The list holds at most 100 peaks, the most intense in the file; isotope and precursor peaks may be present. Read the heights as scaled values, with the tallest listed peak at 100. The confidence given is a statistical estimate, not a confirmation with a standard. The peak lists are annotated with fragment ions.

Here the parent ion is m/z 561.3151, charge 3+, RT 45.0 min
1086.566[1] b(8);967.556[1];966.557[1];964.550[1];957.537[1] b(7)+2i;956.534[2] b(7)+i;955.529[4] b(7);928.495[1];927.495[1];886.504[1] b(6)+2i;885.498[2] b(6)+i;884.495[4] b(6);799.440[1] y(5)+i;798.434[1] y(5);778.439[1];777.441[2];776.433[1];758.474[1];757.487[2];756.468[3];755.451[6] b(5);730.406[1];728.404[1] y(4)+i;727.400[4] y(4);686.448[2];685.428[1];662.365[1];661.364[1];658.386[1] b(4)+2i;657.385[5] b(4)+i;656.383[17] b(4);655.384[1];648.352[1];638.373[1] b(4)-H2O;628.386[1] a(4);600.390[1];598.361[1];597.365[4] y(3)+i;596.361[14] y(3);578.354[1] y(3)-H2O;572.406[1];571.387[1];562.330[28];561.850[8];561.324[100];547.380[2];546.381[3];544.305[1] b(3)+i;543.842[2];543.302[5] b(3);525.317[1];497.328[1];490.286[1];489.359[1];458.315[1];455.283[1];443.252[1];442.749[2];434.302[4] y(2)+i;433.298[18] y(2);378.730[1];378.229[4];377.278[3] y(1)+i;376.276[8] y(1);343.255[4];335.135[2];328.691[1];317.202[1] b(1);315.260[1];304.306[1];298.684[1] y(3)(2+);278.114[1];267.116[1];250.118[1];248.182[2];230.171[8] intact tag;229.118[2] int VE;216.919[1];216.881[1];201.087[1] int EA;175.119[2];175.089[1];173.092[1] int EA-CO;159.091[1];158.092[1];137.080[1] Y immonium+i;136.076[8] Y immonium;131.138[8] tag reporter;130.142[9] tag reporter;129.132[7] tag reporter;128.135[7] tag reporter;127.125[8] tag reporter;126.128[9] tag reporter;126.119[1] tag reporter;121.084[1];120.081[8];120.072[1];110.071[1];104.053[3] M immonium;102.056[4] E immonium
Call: [+229.1629]-SPELVEAMYGK[+229.1629] (0.99)
Monoisotopic mass: 1680.9162 Da
Source protein: Ataxin-10 (Atxn10, Q9ER24)
Protein's organism: Rattus norvegicus
Precursor neutral mass: 1680.923 Da

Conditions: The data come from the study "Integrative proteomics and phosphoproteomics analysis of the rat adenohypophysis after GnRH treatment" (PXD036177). Sampled organism(s): Rattus norvegicus. Sample details: material: adenohypophysis; multiplexed conditions: negative control and GnRH (gonadorelin) treated. The digestion used trypsin. MS instrument: Q Exactive HF | fragmentation: HCD.